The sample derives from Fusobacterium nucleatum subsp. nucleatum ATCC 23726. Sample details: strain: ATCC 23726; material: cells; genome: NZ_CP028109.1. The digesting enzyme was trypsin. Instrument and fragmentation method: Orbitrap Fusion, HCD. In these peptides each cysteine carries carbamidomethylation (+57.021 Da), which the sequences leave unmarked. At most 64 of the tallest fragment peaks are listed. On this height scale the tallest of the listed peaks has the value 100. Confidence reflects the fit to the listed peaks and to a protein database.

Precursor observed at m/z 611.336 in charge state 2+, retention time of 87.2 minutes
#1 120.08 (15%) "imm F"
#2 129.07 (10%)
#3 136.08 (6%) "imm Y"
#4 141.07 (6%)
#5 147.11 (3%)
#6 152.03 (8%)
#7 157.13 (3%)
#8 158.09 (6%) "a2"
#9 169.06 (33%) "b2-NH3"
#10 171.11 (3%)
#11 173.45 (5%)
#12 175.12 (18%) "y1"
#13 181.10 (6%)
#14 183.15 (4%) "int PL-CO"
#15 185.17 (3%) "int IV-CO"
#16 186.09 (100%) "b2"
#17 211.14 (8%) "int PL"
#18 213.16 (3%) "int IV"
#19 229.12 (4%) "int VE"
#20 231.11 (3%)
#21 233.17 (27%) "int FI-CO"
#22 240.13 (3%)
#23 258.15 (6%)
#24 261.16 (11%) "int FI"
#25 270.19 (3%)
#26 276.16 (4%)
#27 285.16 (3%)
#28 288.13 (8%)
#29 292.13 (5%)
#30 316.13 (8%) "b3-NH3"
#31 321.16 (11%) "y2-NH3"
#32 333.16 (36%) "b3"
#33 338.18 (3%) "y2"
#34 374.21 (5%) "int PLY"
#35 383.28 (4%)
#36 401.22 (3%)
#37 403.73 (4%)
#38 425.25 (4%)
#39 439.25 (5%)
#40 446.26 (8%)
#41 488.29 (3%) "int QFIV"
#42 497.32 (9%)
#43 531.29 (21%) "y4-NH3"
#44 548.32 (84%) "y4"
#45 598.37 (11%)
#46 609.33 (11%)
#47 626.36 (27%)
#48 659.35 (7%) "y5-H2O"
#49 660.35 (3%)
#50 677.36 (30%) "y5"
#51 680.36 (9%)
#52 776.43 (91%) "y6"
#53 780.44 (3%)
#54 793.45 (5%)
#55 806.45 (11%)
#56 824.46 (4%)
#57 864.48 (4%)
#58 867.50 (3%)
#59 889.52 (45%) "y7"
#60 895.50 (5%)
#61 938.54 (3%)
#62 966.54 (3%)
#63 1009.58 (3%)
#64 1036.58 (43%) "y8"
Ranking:
* GQFIVEPLYR | 0.99
Modified residues: none
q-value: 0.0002
From protein: DNA-directed RNA polymerase subunit alpha (rpoA, Q8RE44)
Residues: 23-32
Protein's organism: Fusobacterium nucleatum
Order not fixed by the main ion series: G1-Q2, P7-L8
Further peaks fit a co-eluting peptide: RIINEPTAAALAYGLEK (3+), giving 147.11 y1, 270.19 b2, 276.16 y2, 383.28 b3, 446.26 y4, 497.32 b4, 609.33 y5, 626.36 b5, 680.36 y6, 793.45 y7, 824.46 b7, 864.48 y8, 895.50 b8, 966.54 b9